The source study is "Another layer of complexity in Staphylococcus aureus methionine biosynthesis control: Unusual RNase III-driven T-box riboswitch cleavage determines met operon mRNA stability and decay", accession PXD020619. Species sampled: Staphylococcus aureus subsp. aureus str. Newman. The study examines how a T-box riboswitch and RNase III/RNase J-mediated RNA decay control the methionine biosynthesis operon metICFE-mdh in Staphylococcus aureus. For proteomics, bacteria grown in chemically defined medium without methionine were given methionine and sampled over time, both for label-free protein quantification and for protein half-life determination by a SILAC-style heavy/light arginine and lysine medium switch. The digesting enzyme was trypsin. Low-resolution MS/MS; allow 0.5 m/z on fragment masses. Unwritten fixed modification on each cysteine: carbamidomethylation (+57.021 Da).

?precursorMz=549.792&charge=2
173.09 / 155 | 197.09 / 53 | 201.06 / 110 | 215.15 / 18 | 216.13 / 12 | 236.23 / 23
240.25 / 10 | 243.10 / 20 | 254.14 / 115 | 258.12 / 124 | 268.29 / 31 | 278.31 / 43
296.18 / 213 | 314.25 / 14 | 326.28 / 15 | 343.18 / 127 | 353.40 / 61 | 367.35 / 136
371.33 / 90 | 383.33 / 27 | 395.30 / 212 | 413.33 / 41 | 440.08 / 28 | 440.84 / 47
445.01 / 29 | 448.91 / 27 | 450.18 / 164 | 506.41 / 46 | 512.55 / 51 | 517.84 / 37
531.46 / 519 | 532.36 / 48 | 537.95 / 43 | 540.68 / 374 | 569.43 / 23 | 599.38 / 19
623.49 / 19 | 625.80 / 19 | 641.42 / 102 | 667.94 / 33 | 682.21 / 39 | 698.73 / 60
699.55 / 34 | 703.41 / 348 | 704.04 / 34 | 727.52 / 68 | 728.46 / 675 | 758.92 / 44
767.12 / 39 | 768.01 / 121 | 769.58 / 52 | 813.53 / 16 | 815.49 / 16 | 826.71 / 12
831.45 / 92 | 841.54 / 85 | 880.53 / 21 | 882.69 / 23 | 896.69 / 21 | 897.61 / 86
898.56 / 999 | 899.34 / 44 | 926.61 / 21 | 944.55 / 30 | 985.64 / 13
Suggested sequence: SLGLSEEDLK(+8.01), 0.99
Modified residues: a heavy SILAC label on K10; Molecular formula: C40[13C]6H79N9[15N]2O19; Matched intensity: 54%; Protein match: 2-oxoisovalerate dehydrogenase subunit alpha (NWMN_1423, A0A0H3K8A9); Residues: 6-15; Residues the ladder does not order: none
Assignments: 173.09 a2 | 201.06 b2 | 240.25 b3-18 | 258.12 b3 | 268.29 y2 | 343.18 a4 | 353.40 b4-18 | 371.33 b4 | 383.33 y3 | 450.18 y8^2 | 506.41 y9^2 | 540.68 precursor-18^2 | 569.43 b6-18 | 641.42 y5 | 728.46 y6 | 831.45 b8 | 841.54 y7 | 880.53 y8-18 | 898.56 y8 | 926.61 b9-18 | 944.55 b9